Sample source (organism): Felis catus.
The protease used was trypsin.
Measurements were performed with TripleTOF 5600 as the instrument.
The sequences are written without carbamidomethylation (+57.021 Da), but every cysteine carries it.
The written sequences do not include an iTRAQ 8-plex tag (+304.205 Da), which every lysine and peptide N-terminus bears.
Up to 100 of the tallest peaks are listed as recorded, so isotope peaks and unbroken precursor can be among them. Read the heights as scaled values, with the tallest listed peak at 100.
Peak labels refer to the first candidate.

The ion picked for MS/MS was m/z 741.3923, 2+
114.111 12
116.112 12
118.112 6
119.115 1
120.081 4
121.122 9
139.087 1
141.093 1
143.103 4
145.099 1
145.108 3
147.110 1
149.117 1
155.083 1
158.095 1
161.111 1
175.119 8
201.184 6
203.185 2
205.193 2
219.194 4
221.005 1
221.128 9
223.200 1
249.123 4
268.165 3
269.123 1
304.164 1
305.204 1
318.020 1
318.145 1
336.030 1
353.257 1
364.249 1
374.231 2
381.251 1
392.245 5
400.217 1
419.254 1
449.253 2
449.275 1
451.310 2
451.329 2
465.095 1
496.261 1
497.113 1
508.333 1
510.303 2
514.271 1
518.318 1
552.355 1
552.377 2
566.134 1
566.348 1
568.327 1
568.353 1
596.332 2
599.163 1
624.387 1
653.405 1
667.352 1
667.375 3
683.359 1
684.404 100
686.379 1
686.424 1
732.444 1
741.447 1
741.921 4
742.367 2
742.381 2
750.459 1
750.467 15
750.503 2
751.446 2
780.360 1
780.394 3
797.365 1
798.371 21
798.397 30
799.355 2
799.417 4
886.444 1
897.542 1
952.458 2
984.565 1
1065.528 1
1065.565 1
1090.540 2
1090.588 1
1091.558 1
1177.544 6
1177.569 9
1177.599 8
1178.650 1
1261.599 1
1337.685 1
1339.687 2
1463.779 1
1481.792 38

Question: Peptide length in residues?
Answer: The peptide is 11 residues long.

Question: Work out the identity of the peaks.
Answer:
m/z 175.12: y1
m/z 304.16: y2
m/z 684.40: y6
m/z 799.42: y7
m/z 400.22: y7(2+)
m/z 1090.54: y10
m/z 392.25: b1
m/z 449.28: b2
m/z 596.33: b3
m/z 683.36: b4
m/z 798.40: b5
m/z 952.46: b7
m/z 1065.57: b8
m/z 1178.65: b9
m/z 158.10: y1-17
m/z 667.38: y6-17
m/z 780.39: b5-18
m/z 364.25: a1
m/z 1481.79: p
m/z 155.08: int PG
m/z 268.17: int PGL
m/z 381.25: int PGLL
m/z 114.11: tag reporter
m/z 116.11: tag reporter
m/z 118.11: tag reporter
m/z 119.12: tag reporter
m/z 121.12: tag reporter

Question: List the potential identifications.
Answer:
- SGFSDPGLLER [99%]

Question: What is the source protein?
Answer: Deoxynucleoside triphosphate triphosphohydrolase SAMHD1 (SAMHD1, A0ABI8AJ15), residues 57 to 67.

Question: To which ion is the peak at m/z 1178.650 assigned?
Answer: m/z 1178.650 represents b9, namely the first 9 residues (SGFSDPGLL), charge 1+.